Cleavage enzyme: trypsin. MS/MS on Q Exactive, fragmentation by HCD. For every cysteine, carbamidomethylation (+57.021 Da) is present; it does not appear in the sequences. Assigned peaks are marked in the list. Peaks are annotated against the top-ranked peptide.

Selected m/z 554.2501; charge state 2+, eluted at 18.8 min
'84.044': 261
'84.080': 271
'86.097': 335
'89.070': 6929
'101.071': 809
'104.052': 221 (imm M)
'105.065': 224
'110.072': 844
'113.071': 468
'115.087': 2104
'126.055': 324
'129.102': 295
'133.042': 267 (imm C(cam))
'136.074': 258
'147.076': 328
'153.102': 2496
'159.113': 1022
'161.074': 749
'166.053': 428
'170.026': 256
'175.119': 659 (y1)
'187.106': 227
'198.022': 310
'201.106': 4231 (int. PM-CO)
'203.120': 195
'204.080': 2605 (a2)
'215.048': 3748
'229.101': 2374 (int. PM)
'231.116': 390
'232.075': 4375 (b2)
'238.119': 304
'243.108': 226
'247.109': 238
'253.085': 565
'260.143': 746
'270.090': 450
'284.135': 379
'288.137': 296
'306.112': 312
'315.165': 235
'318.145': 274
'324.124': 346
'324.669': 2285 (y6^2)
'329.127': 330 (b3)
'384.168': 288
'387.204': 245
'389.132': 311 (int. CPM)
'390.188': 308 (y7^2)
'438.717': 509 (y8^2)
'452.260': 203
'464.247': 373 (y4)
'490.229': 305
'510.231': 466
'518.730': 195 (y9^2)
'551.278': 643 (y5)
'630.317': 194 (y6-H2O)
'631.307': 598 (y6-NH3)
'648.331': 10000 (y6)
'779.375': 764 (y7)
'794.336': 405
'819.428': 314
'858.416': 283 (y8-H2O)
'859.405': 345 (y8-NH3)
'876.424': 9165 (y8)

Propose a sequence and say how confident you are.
{"ACPMPSSTTR": "99%"}